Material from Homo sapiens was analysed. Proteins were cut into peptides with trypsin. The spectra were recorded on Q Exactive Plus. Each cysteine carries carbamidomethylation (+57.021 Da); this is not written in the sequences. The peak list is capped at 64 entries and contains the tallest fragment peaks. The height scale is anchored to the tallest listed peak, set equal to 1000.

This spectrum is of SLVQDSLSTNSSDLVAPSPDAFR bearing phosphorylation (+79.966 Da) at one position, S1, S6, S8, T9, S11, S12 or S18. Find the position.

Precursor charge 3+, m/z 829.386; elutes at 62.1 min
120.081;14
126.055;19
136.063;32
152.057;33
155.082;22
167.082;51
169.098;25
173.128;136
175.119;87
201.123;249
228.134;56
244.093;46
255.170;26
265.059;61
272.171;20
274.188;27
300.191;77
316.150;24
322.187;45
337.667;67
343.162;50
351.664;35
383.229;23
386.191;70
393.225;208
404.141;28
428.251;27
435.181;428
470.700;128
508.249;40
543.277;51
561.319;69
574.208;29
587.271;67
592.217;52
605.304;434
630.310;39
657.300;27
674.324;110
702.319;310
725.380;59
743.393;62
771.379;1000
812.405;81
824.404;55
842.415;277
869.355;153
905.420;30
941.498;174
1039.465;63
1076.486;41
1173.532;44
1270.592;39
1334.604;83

S18 is the site: SLVQDSLSTNSSDLVAPS[+79.9663]PDAFR. What is seen for y(7)^2 at 435.181, y(8)^2 at 470.700 and y(7) at 869.355 fits S18 and does not fit S12. Looking at y(7)^2 at 435.181, y(8)^2 at 470.700 and y(7) at 869.355, the match is with S18, not with S11. Placement on S18 fits y(7)^2 at 435.181, y(8)^2 at 470.700 and y(7) at 869.355; placement on T9 does not.

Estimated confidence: very strong
Marked peaks:
* 771.379 = y(7)-H3PO4
* 605.304 = y(5)
* 435.181 = y(7)^2
* 842.415 = y(8)-H3PO4
* 201.123 = b(2)
* 393.225 = y(3)
* 869.355 = y(7)
* 173.128 = a(2)
* 470.700 = y(8)^2
* 674.324 = y(6)-H3PO4
* 175.119 = y(1)
* 1334.604 = b(13)
* 300.191 = b(3)
* 386.191 = y(7)-H3PO4^2
* 337.667 = y(6)-H3PO4^2
* 1039.465 = y(9)
* 743.393 = b(7)
* 265.059 = int. PS[+79.9663]
* 725.380 = b(7)-H2O
* 228.134 = int. VQ
* 543.277 = b(5)
* 343.162 = int. VQD
* 244.093 = int. QD
* 322.187 = y(2)
* 508.249 = y(4)
* 630.310 = b(6)
* 404.141 = int. NSSD
* 428.251 = b(4)
* 169.098 = int. AP
* 316.150 = int. DSL
* 120.081 = imm F